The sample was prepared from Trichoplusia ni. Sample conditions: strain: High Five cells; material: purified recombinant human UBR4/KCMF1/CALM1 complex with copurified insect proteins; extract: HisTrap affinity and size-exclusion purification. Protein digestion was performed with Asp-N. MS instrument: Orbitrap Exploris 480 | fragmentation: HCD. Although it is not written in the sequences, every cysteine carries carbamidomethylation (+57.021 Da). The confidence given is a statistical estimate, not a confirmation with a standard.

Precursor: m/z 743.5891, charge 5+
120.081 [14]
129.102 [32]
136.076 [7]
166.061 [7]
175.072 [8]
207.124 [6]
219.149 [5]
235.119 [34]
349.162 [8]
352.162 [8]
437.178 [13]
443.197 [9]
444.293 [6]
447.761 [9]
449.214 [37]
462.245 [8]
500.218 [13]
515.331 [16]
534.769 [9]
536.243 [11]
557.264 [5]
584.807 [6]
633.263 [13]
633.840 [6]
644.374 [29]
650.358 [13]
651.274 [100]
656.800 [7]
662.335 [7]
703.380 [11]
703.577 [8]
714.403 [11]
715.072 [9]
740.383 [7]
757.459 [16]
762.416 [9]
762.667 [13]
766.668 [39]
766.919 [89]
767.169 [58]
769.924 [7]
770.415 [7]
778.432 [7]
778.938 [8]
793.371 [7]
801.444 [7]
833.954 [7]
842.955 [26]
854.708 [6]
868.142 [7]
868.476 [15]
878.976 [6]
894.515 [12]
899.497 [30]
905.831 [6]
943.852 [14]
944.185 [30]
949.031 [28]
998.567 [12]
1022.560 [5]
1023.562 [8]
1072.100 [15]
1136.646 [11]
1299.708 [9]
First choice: DSPHVDPHNLAEMKFVVLEQKYLEHLEAGRVL
Confidence in the match: 99%
Modifications: none; Chemical formula: C167H261N45O49S; Theoretical neutral mass: 3712.9036 Da; Share of listed intensity explained: 66%; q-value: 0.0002; Neutral mass: 3712.909 Da; Stretches of unproven order: D1-H4, P7-H8, A11-E12, M13-K14, G29-L32
Assignments:
444.293	y4
515.331	y5 +A
644.374	y6 +E
757.459	y7 +L
894.515	y8 +H
447.761	y8^2
1023.562	y9 +E
1136.646	y10 +L
1299.708	y11 +Y
650.358	y11^2
714.403	y12^2 +K
778.432	y13^2 +Q
842.955	y14^2 +E
899.497	y15^2 +L
949.031	y16^2 +V
998.567	y17^2 +V
1072.100	y18^2 +F
715.072	y18^3
801.444	y20^3 +MK
868.142	y22^3 +AE
905.831	y23^3 +L
943.852	y24^3 +N
437.178	b4
536.243	b5 +V
651.274	b6 +D
443.197	b8^2 +PH
500.218	b9^2 +N
656.800	b12^2 +LAE
769.924	y13-17^2
833.954	y14-18^2
633.263	b6-18
175.072	a2
207.124	internal PH-28
235.119	internal PH
349.162	internal PHN
352.162	internal HVD
449.214	internal PHVD
462.245	internal PHNL
120.081	immonium F
136.076	immonium Y
778.938	y13^2 13C
868.476	y22^3 13C
944.185	y24^3 13C